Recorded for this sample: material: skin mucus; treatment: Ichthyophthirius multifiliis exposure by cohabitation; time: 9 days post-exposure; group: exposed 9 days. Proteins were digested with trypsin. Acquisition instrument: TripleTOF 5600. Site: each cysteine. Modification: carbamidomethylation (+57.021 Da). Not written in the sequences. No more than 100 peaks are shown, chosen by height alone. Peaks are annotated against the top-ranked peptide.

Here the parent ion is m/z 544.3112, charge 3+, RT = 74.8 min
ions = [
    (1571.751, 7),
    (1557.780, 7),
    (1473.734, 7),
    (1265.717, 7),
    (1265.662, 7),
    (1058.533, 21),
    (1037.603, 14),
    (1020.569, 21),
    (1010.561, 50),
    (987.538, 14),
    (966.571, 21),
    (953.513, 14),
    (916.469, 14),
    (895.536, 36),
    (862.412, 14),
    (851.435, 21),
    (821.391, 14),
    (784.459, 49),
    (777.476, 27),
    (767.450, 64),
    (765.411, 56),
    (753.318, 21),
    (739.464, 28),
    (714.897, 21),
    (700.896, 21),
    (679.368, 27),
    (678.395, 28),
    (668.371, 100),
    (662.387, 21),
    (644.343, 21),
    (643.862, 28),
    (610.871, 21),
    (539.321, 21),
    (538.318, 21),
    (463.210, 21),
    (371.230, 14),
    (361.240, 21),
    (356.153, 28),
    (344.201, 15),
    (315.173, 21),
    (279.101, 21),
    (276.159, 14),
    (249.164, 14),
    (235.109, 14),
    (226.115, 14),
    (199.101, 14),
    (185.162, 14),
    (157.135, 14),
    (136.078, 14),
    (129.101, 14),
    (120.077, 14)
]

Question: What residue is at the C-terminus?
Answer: Alanine, i.e. A.

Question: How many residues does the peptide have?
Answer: The peptide is 15 residues long.

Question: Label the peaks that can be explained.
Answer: imm(Y) 136.078; p-18^3 538.318; b5 539.321; b11^2 643.862; b6 668.371; b12^2 679.368; b13^2 714.897; b7 767.450; b8 895.536; b9 1010.561

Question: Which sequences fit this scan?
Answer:
#1 RLTPAEVKDYLAAIA | 99%